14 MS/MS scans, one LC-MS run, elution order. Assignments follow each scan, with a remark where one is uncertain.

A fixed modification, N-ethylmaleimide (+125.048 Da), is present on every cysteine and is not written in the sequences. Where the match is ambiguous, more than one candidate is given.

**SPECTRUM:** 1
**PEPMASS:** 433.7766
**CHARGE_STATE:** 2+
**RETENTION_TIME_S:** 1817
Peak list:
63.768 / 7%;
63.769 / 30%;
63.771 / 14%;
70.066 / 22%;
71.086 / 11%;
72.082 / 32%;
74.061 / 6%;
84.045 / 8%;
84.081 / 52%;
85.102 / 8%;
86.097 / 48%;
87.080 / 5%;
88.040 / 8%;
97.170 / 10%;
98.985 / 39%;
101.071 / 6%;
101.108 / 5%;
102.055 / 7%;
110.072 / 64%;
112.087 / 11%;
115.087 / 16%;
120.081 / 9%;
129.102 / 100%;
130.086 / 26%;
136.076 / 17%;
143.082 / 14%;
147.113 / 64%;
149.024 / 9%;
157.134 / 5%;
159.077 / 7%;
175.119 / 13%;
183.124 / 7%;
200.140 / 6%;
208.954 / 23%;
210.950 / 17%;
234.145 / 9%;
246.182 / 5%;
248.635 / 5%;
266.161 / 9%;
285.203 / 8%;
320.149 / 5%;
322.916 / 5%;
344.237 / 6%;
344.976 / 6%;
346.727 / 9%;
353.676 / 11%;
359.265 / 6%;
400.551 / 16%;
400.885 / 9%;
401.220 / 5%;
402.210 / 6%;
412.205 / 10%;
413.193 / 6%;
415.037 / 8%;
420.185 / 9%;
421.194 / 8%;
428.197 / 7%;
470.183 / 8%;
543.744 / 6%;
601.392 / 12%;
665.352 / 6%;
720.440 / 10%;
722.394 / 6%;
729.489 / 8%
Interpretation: HKLEIVK
Estimated probability: 35%
Runners-up: HKEIIVK (25%); other (40%)
More than one sequence is compatible with the scan.
Interpreted peaks, taking the likeliest candidate: y1-H2O+ = 129.10; y1+ = 147.11; imm(H) = 110.07; imm(K-NH3) = 84.08; imm(L/I) = 86.10; imm(V) = 72.08; y1-NH3+ = 130.09; y5+ = 601.39; b6+ = 720.44; b2+ = 266.16; y6+ = 729.49; imm(E-H2O) = 84.05; imm(E) = 102.06; y3+ = 359.27; imm(K) = 101.11; y2+ = 246.18

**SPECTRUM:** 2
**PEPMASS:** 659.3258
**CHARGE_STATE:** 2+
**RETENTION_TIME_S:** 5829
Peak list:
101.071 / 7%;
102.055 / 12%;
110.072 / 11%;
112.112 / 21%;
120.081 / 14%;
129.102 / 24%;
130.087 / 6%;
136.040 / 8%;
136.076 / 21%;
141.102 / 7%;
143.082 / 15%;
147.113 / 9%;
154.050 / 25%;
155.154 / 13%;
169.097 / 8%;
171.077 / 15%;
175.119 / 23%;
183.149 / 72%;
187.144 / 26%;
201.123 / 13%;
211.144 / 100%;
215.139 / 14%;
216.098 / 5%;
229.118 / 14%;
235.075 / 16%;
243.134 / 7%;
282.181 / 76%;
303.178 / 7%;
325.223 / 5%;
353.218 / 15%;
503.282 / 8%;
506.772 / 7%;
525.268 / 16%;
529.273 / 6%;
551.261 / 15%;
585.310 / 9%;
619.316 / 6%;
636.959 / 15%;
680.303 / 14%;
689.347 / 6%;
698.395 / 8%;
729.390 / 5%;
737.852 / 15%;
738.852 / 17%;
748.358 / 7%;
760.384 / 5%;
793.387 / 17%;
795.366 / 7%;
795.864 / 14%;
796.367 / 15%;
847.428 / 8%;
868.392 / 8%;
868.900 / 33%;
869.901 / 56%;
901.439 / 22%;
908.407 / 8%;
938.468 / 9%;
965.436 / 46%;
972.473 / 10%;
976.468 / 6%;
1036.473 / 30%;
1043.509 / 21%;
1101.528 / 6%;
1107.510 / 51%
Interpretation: [+26.0157]-IAAAGDLETM[+15.9949]QR
Estimated probability: 85%
Runners-up: other (15%)
Interpreted peaks: b2+ = 211.14; b3+ = 282.18; a2+ = 183.15; y10+ = 1107.51; y8+ = 965.44; y9+ = 1036.47; y1+ = 175.12; y8-CH4SO+ = 901.44; y10-CH4SO+ = 1043.51; a1+ = 112.11; y6+ = 793.39; b6+ = 525.27; b4+ = 353.22; y4+ = 551.26; int AA = 143.08; int LE-CO = 215.14; int DL = 229.12; y5+ = 680.30; int DL-CO = 201.12; imm(E) = 102.06; y9-CH4SO+ = 972.47; y7+ = 908.41; imm(Q) = 101.07; int LE = 243.13; y2+ = 303.18; y6-CH4SO+ = 729.39; a4+ = 325.22

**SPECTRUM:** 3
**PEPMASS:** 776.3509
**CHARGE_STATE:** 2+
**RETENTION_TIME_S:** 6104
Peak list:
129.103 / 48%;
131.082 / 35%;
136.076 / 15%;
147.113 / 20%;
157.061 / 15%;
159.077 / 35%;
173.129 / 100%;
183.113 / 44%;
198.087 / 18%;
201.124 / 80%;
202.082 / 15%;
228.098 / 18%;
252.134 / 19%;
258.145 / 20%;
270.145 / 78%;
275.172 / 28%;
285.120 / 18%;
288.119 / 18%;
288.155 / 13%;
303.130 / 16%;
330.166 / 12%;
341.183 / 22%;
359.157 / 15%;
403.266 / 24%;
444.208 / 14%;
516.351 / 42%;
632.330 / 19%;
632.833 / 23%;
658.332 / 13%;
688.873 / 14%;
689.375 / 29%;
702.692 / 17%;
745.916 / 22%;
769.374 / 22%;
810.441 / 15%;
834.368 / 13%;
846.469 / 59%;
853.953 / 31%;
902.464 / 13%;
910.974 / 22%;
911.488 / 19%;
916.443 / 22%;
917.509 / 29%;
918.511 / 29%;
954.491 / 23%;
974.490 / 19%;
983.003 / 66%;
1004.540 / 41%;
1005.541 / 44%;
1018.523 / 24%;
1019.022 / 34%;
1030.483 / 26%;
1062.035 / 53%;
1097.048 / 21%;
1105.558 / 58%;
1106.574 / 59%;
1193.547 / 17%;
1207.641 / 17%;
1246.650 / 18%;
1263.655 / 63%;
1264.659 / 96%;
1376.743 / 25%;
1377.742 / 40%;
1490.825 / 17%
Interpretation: ATDAYNFYTTGQ[+0.9840]AK
Estimated probability: 75%
Runners-up: other (25%)
Interpreted peaks: y2-NH3+ = 201.12; y1-H2O+ = 129.10; y9+ = 1030.48; y7+ = 769.37; y8+ = 916.44; y1+ = 147.11; b3+ = 288.12; y10+ = 1193.55; b4+ = 359.16; imm(Y) = 136.08; y3-NH3+ = 330.17

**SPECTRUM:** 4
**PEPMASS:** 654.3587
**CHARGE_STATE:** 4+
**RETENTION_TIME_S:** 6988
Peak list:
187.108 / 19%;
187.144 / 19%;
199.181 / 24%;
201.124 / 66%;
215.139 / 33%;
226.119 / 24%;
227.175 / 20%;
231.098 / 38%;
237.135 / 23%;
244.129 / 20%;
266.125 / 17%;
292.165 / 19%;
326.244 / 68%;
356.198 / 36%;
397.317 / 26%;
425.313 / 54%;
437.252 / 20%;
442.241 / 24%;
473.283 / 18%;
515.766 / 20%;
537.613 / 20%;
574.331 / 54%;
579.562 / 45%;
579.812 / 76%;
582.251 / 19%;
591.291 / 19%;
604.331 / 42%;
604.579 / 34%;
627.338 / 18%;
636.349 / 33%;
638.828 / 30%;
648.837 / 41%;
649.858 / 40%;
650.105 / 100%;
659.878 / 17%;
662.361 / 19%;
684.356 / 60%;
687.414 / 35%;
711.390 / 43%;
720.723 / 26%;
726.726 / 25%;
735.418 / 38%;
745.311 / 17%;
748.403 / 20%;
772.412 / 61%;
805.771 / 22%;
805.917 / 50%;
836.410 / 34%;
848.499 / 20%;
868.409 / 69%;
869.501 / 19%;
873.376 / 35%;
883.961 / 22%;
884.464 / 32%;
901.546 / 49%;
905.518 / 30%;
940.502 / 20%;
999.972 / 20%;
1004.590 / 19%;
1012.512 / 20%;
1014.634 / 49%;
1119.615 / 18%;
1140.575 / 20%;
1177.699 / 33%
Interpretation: SLVHQAVLGVDKAGVQQ[+0.9840]TAHTIQGR
Estimated probability: 85%
Runners-up: SLVHQAVLGVDKAGVQ[+0.9840]QTAHTIQGR (10%)
Too few site-determining ions to place the modification firmly.
Interpreted peaks, taking the likeliest candidate: precursor-NH3++++ = 650.11; y22++++ isotope = 579.81; b2+ = 201.12; y22+++ = 772.41; y13++ = 684.36; y5+ = 574.33; y15++ = 805.92; y22++++ = 579.56; y6+ = 711.39; y23++++ = 604.33; y12++ = 648.84; precursor-H2O++++ = 649.86; int Q[+0.9840]T = 231.10; b7+ = 735.42; y6++ = 356.20; y23++++ isotope = 604.58; b6+ = 636.35; int TI = 215.14; y17++ isotope = 884.46; b9+ = 905.52; y21+++ = 726.73; y8++ = 442.24; int VH = 237.14; y17++ = 883.96; y14++ = 748.40; y18++ = 940.50; y15+++ = 537.61; y9+ = 1012.51; b8+ = 848.50; y10+ = 1140.58; b4+ = 437.25; int DK = 244.13; int TI-CO = 187.14; b10+ = 1004.59; y4+ = 473.28; y18+++ = 627.34; b11+ = 1119.62; int HQ = 266.13; b13++ = 659.88

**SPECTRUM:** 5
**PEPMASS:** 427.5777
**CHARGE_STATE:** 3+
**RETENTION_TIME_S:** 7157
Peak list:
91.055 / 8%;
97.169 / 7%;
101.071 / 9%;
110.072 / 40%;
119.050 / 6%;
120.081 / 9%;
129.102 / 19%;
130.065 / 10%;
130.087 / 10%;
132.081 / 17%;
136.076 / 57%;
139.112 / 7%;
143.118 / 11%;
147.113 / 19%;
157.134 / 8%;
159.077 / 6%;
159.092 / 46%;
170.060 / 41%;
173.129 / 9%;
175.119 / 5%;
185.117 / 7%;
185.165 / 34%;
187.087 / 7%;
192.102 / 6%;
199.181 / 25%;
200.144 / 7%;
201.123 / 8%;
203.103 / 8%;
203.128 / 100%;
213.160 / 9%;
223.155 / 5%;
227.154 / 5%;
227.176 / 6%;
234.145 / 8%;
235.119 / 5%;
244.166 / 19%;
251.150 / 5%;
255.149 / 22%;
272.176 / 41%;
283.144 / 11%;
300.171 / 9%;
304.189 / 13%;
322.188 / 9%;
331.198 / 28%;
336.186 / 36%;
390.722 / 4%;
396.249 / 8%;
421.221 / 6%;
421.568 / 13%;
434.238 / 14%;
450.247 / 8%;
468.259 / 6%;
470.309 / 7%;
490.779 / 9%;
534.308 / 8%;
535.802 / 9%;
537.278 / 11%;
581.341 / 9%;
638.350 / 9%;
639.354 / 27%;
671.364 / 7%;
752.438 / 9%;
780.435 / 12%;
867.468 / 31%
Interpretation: WLISAQLHPSK with an M+1 precursor
Estimated probability: 99%
Interpreted peaks: imm(W) = 159.09; a2+ = 272.18; imm(H) = 110.07; y8+ = 867.47; y3+ = 331.20; y1+ = 147.11; y1-H2O+ = 129.10; y8++ = 434.24; precursor-NH3+++ = 421.57; y7+ = 780.44; y1-NH3+ = 130.09; y5+ = 581.34; imm(Q) = 101.07; y9++ = 490.78; b2+ = 300.17; y2+ = 234.15; y4-H2O+ = 450.25; y4+ = 468.26; y7++ = 390.72

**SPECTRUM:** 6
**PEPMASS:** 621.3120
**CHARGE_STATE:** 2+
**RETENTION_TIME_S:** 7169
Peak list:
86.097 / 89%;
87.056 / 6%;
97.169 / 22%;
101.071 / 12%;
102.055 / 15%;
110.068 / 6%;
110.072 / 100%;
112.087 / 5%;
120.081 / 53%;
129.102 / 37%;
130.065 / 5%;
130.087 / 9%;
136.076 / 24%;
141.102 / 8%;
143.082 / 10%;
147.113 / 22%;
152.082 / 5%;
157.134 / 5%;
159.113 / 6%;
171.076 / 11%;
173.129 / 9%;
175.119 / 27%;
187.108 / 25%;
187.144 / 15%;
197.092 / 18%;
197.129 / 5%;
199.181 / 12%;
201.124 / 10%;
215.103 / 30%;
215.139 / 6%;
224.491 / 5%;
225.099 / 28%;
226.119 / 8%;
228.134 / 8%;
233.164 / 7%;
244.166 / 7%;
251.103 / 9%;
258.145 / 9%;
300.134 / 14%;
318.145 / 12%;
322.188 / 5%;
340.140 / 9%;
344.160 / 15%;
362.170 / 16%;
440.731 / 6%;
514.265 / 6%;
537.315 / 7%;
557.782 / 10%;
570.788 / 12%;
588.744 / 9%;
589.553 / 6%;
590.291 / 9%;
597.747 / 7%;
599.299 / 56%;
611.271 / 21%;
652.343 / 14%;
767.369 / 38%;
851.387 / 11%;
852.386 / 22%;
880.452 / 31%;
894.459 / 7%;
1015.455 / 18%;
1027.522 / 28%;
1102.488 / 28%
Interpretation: [+26.0157]-TSFLDDSFRK
Estimated probability: 75%
Runners-up: other (25%)
Interpreted peaks: imm(L/I) = 86.10; imm(F) = 120.08; y6+ = 767.37; y1-H2O+ = 129.10; y7+ = 880.45; b2+ = 215.10; y8+ = 1027.52; a2+ = 187.11; y1+ = 147.11; b2-H2O+ = 197.09; b3+ = 362.17; b3-H2O+ = 344.16; y5+ = 652.34; y9++ = 557.78; y1-NH3+ = 130.09; y4+ = 537.32; y8++ = 514.27; y7++ = 440.73; imm(R-NH3) = 112.09

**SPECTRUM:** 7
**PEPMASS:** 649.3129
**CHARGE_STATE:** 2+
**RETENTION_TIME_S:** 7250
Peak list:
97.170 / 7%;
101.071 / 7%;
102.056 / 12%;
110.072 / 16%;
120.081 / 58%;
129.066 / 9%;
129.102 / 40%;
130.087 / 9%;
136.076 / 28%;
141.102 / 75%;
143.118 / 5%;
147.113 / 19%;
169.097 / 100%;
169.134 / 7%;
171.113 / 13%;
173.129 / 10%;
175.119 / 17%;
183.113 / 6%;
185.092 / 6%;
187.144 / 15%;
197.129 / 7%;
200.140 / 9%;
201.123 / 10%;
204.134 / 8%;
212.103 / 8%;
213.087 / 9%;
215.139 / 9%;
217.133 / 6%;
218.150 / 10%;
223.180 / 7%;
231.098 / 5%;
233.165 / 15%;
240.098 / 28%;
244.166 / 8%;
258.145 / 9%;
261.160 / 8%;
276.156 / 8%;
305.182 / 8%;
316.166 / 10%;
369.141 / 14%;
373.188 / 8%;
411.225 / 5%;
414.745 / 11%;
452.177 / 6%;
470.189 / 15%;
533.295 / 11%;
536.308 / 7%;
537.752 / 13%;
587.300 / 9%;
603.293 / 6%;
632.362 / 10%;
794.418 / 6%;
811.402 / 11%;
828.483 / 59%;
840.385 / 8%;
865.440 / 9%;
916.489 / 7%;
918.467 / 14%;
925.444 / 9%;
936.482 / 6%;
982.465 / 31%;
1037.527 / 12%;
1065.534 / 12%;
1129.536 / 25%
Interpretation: [+26.0157]-AAFGNGAM[+15.9949]FIEK
Estimated probability: 85%
Runners-up: other (15%)
Interpreted peaks: b2+ = 169.10; a2+ = 141.10; imm(F) = 120.08; y1-H2O+ = 129.10; y9+ = 982.47; y10+ = 1129.54; y1+ = 147.11; y9-CH4SO+ = 918.47; y10-CH4SO+ = 1065.53; imm(E) = 102.06; y7+ = 811.40; b3+ = 316.17; y1-NH3+ = 130.09; y8+ = 925.44; y2-H2O+ = 258.15; y2+ = 276.16; b4+ = 373.19; y4+ = 536.31

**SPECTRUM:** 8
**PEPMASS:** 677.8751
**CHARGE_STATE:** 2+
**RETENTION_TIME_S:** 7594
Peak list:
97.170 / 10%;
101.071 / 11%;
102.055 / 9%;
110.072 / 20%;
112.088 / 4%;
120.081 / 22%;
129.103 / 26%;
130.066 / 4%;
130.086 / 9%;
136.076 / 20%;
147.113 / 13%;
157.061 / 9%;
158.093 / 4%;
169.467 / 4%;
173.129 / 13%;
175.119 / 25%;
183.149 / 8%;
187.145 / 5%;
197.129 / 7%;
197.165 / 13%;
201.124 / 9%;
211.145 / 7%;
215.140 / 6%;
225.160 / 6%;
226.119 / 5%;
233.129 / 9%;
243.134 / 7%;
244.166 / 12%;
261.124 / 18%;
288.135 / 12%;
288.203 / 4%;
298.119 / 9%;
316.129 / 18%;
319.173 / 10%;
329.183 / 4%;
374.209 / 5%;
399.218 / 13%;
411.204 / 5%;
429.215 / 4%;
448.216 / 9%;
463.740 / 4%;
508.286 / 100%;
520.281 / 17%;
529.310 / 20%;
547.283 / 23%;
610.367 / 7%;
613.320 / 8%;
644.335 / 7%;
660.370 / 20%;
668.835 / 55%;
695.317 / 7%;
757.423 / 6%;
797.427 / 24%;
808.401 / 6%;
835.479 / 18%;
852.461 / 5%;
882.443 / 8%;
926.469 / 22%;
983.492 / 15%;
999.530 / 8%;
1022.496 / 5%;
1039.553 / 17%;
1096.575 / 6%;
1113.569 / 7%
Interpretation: [+26.0157]-VVDLRNELQSR
Estimated probability: 30%
Runners-up: other (70%)
Interpreted peaks: y8++ = 508.29; y1+ = 175.12; a2+ = 197.17; imm(Q) = 101.07; imm(E) = 102.06; y9-NH3+ = 1113.57; b2+ = 225.16; b7+ = 852.46; imm(R-NH3) = 112.09; y1-NH3+ = 158.09

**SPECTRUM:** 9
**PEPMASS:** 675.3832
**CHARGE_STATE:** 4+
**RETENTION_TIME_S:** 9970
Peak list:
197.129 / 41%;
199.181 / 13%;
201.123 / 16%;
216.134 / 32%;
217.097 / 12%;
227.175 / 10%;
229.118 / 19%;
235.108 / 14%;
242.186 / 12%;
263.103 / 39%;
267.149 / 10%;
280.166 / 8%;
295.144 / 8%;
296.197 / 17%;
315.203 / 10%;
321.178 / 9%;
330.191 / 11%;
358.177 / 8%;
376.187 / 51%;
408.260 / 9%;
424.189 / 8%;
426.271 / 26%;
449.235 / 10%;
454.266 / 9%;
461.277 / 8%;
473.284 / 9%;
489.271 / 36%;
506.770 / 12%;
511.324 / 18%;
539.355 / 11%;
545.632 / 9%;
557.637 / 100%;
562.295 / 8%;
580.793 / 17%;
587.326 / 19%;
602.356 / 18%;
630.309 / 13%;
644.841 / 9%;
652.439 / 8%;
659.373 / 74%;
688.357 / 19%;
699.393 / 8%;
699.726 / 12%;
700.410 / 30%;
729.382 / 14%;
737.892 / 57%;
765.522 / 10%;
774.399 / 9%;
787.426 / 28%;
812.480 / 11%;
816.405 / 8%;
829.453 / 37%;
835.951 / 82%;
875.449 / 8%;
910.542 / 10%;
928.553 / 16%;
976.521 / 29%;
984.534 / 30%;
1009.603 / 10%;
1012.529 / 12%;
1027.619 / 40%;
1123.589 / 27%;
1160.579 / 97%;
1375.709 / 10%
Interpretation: FDLIIKPTVPVVSKPSTTDPIQSSK with an M+1 precursor
Estimated probability: 99%
Interpreted peaks: y16+++ = 557.64; y11+ = 1160.58; y16++ = 835.95; y6+ = 659.37; y14++ = 737.89; b3+ = 376.19; int VP = 197.13; b9+ = 1027.62; b2+ = 263.10; b4+ = 489.27; y2-H2O+ = 216.13; y19++ = 984.53; y15++ = 787.43; int KPTV = 426.27; int DL = 229.12; y13++ = 688.36; b5+ = 602.36; int PVVSK = 511.32; int VPV = 296.20; y11++ = 580.79; int TV = 201.12; b8+ = 928.55; a2+ = 235.11; y14-NH3++ = 729.38; int LI-CO = 199.18; y20+++ isotope = 699.73; int IK = 242.19; y6++ = 330.19; y23+++ = 812.48; b8-H2O+ = 910.54; int LI = 227.18; b9-H2O+ = 1009.60; y4+ = 449.24; int VSK = 315.20; y13+ = 1375.71; y12++ = 644.84; y3+ = 321.18; y7+ = 774.40; a4+ = 461.28; b3-H2O+ = 358.18; y20+++ = 699.39; y8+ = 875.45

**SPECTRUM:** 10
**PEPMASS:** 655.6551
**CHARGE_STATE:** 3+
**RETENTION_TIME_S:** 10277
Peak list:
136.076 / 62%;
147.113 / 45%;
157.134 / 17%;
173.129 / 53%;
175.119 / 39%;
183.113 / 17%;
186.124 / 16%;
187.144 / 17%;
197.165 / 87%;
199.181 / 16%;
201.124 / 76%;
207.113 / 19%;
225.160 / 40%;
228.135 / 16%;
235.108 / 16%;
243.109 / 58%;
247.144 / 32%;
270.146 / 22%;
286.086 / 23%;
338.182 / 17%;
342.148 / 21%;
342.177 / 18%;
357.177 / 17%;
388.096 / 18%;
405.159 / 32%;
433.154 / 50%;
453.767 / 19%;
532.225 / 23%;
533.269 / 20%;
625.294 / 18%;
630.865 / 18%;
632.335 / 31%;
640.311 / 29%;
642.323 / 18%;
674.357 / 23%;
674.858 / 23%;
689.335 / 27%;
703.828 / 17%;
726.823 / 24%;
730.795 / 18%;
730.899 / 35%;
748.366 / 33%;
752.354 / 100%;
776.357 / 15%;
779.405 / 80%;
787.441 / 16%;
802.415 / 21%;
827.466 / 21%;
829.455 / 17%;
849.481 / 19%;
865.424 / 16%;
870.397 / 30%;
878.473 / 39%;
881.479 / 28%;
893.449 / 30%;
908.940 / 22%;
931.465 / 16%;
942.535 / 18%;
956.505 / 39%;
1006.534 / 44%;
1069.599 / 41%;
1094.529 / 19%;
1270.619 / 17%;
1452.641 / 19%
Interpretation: FSTETKLEEMQQFFAK with an M+1 precursor
Estimated probability: 50%
Runners-up: other (50%)
Interpreted peaks: y2-NH3+ = 201.12; y1+ = 147.11; y15++ = 908.94; a2+ = 207.11; y3++ = 183.11; y10+ = 1270.62; b2+ = 235.11; y14++ = 865.42

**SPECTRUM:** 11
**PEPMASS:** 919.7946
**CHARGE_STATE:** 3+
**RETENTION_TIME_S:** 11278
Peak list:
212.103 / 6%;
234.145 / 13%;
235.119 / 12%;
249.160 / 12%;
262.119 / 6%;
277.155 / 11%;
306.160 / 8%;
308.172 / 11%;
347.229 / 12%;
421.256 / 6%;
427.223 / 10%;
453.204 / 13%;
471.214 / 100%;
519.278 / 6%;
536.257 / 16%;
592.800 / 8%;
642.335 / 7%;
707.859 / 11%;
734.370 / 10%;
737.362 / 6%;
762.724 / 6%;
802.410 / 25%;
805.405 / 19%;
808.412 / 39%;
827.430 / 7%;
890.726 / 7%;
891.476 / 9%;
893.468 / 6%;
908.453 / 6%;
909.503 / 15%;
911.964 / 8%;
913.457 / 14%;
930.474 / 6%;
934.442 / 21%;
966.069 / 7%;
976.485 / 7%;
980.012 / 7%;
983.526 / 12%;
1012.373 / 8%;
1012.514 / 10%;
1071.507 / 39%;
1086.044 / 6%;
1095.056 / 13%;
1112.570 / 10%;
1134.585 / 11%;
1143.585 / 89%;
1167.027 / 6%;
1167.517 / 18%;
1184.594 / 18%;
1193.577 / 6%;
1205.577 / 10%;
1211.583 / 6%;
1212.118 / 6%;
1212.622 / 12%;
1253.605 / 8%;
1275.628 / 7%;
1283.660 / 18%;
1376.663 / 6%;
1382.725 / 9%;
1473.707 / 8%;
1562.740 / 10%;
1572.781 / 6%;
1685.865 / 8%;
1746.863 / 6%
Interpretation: WFHPTEVLNSYVVLHEASQGDLSK with an M+1 precursor
Estimated probability: 99%
Interpreted peaks: b3+ = 471.21; y21++ = 1143.59; y15-NH3++ = 808.41; y10+ = 1071.51; y9+ = 934.44; y8+ = 805.41; y12+ = 1283.66; y11+ = 1184.59; y10++ = 536.26; precursor-H2O+++ = 913.46; y20++ = 1095.06; b3-H2O+ = 453.20; y2+ = 234.15; y3+ = 347.23; y22++ isotope = 1212.62; int HP = 235.12; y21-H2O++ = 1134.59; y7+ = 734.37; b21++ = 1205.58; y13+ = 1382.73; y11++ = 592.80; b12+ = 1473.71; b22-NH3++ = 1253.61; b15++ = 911.96; a2+ = 306.16; b14+ = 1685.87; b16++ = 976.49; y12++ = 642.34; y18++ = 980.01; y20-H2O++ = 1086.04; b10+ = 1211.58; y17++ = 930.47; b12++ = 737.36; b13+ = 1572.78; y16+ = 1746.86; b10-H2O+ = 1193.58; y22++ = 1212.12; y21+++ = 762.72; y5+ = 519.28

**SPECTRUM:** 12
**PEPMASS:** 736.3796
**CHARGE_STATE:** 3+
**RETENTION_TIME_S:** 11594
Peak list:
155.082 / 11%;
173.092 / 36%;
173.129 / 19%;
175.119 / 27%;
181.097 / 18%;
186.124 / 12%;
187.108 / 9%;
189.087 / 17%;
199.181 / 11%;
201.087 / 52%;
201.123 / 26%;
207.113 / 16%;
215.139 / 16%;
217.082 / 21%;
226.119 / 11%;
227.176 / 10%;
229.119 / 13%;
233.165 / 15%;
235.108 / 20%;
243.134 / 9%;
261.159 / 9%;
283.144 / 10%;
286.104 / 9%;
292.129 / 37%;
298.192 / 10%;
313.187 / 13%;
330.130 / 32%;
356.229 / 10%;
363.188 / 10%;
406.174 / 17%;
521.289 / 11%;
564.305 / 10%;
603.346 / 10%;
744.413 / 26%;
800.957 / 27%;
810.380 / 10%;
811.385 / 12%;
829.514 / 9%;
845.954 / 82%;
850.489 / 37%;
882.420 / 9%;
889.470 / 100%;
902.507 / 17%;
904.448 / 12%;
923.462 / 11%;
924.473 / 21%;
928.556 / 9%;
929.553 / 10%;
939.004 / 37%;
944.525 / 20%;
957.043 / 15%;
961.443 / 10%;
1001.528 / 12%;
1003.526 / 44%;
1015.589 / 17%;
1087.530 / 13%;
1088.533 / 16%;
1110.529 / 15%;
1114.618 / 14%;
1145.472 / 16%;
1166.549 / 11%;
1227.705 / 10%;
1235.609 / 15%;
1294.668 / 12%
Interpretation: AEEVSPSLVEQLYRLESEK with an M+1 precursor
Estimated probability: 90%
Interpreted peaks: y15++ = 889.47; y14++ = 845.95; b2+ = 201.09; y17++ = 1003.53; y16++ = 939.00; a2+ = 173.09; b3+ = 330.13; y7+ = 924.47; y10+ = 1294.67; y3+ = 363.19

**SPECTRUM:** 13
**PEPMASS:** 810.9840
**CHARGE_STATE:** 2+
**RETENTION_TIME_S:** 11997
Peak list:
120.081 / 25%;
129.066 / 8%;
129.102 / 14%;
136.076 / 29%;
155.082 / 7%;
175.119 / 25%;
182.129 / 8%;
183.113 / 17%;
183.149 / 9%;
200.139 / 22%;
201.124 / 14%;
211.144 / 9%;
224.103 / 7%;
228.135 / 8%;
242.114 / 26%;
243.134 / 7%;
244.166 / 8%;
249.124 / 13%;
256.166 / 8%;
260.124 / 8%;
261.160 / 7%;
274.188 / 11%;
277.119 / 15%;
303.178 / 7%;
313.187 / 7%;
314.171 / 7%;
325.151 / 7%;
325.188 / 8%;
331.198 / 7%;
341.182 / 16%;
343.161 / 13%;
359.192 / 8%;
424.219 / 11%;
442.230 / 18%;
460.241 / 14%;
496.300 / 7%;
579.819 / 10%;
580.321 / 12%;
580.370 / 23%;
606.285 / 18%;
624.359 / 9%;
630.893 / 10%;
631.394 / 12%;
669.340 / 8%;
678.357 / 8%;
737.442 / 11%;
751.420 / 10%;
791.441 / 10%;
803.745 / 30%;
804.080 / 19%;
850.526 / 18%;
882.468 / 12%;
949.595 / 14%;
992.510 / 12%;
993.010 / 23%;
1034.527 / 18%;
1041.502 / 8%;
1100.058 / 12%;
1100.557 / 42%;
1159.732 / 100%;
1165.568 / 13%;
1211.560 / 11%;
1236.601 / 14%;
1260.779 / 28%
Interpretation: GTTVTPIVLLQALHR with an M+2 precursor
Estimated probability: 90%
Interpreted peaks: y10+ = 1159.73; y11+ = 1260.78; b3-H2O+ = 242.11; y1+ = 175.12; y10++ = 580.37; b5-H2O+ = 442.23; y7+ = 850.53; b4-H2O+ = 341.18; y8+ = 949.60; b5+ = 460.24; y11++ isotope = 631.39; y6+ = 737.44; y11++ = 630.89; y5+ = 624.36; b3+ = 260.12; b4+ = 359.19; int LQA = 313.19; y4+ = 496.30; a4+ = 331.20

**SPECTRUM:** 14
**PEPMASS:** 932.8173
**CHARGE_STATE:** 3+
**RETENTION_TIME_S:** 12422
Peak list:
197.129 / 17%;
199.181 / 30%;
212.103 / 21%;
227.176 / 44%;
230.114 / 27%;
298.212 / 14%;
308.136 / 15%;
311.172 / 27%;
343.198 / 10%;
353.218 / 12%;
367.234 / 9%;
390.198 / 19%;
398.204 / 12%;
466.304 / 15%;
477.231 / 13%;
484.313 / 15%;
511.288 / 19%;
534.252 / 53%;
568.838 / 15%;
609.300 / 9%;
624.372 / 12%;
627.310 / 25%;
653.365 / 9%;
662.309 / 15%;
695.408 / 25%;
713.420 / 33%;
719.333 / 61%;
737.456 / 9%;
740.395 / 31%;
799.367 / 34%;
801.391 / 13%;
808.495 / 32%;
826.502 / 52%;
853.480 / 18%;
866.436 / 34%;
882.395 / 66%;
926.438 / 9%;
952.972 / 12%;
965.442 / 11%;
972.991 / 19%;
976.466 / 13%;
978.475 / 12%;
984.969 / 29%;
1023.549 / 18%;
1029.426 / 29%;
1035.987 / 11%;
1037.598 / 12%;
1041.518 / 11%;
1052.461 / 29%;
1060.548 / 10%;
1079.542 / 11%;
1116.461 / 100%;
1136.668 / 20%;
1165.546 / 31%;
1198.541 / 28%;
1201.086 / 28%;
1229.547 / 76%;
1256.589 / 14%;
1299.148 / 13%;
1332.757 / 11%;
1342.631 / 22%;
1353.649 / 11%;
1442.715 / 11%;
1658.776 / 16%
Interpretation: ILASVTQLPNVSTQILSM[+15.9949]YGQGSNEK with an M+2 precursor
Estimated probability: 99%
Interpreted peaks: y10+ = 1116.46; y11+ = 1229.55; y8+ = 882.40; y7+ = 719.33; y5+ = 534.25; b8+ = 826.50; b2+ = 227.18; b7+ = 713.42; b8-H2O+ = 808.50; y11-CH4SO+ = 1165.55; a2+ = 199.18; y9+ = 1029.43; y10-CH4SO+ = 1052.46; y18++ = 984.97; int PNV = 311.17; y4-H2O++ = 230.11; int PNVSTQ = 627.31; b7-H2O+ = 695.41; y12+ = 1342.63; int PN = 212.10; b11+ = 1136.67; y3+ = 390.20; y15+ = 1658.78; b5-H2O+ = 466.30; y6+ = 662.31; b5+ = 484.31; b3+ = 298.21; y4+ = 477.23; y18-NH3++ = 976.47; b10+ = 1037.60; int PNVS = 398.20; y18-CH4SO++ = 952.97; y19++ = 1041.52; int TQL = 343.20; b4-H2O+ = 367.23

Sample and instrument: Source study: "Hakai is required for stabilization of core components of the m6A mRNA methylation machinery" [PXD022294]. The sample was sourced from Drosophila melanogaster. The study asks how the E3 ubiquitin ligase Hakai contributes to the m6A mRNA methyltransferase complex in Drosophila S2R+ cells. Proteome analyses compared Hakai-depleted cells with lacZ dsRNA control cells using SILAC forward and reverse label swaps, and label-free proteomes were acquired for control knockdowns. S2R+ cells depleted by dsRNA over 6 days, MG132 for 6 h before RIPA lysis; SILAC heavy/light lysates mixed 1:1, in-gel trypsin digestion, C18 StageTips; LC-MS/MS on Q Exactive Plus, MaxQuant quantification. Recorded for this sample: strain: S2R+; material: cells; genotype: control knockdown (lacZ dsRNA). Peptides were generated by digestion with trypsin. The measurements used Q Exactive Plus as the mass spectrometer and HCD for fragmentation.